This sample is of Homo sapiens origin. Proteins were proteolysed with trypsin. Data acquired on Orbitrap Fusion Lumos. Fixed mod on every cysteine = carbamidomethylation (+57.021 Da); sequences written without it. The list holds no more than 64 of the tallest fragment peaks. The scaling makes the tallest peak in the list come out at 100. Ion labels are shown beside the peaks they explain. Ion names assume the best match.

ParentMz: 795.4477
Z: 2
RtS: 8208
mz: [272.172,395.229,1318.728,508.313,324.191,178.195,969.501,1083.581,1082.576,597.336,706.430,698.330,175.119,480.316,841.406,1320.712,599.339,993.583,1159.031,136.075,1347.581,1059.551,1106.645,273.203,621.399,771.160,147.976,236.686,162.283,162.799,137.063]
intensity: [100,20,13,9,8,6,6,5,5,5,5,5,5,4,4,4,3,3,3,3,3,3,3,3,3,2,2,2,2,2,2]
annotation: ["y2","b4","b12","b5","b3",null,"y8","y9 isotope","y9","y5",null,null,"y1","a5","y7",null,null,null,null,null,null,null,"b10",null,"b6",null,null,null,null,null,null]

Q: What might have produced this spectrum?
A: [Gln->pyro-Glu]-QLVAILKEDLPDPR - secure